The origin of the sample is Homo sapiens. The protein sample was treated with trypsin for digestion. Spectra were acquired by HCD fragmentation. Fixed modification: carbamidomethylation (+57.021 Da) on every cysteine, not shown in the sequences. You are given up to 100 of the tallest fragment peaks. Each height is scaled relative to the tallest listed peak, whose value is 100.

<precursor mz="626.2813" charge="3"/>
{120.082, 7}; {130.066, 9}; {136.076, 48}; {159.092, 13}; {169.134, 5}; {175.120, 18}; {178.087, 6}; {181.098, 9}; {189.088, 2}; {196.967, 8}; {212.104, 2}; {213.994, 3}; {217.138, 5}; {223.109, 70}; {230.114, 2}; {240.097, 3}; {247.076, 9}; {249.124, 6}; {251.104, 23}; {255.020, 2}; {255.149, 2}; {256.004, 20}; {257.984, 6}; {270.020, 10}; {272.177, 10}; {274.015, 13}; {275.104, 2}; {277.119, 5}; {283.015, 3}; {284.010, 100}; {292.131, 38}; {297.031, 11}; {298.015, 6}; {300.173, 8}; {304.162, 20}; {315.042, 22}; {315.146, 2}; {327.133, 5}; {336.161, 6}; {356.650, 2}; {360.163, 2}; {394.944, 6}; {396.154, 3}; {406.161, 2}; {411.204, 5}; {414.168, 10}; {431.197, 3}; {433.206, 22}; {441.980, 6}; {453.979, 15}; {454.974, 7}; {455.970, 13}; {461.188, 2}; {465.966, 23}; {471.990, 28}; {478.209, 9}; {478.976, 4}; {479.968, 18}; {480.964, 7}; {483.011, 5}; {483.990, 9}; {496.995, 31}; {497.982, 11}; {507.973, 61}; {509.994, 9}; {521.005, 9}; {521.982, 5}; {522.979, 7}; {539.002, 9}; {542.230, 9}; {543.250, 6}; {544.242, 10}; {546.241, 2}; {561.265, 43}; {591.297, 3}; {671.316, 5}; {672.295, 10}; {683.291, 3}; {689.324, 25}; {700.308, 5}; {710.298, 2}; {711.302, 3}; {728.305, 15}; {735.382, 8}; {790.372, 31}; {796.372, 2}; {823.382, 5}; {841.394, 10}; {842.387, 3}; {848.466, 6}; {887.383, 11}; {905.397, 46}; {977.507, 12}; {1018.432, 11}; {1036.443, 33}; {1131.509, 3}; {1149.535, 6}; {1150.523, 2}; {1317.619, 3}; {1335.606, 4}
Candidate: SYYQWLMDTQQEER
Reliability: 99%
Mods: none
Elemental formula: C82H117N21O28S
Species: Homo sapiens
Residues the ladder does not order: S1-Y2
Identified fragments:
| m/z | ion |
|---|---|
| 175.120 | y1 +R |
| 304.162 | y2 +E |
| 433.206 | y3 +E |
| 561.265 | y4 +Q |
| 689.324 | y5 +Q |
| 790.372 | y6 +T |
| 905.397 | y7 +D |
| 1036.443 | y8 +M |
| 1149.535 | y9 +L |
| 1335.606 | y10 +W |
| 251.104 | b2 +SY |
| 414.168 | b3 +Y |
| 542.230 | b4 +Q |
| 728.305 | b5 +W |
| 841.394 | b6 +L |
| 543.250 | y4-H2O |
| 544.242 | y4-NH3 |
| 671.316 | y5-H2O |
| 672.295 | y5-NH3 |
| 336.161 | y5-H2O++ |
| 887.383 | y7-H2O |
| 1018.432 | y8-H2O |
| 1131.509 | y9-H2O |
| 396.154 | b3-H2O |
| 710.298 | b5-H2O |
| 823.382 | b6-H2O |
| 223.109 | a2 |
| 700.308 | a5 |
| 212.104 | TQ-H2O internal |
| 230.114 | TQ internal |
| 247.076 | MD internal |
| 272.177 | WL-CO internal |
| 292.131 | YQ internal |
| 300.173 | WL internal |
| 315.146 | QW internal |
| 327.133 | YY internal |
| 360.163 | LMD internal |
| 478.209 | YQW internal |
| 546.241 | WLMD internal |
| 591.297 | YQWL internal |
| 136.076 | Imm-Y |
| 159.092 | Imm-W |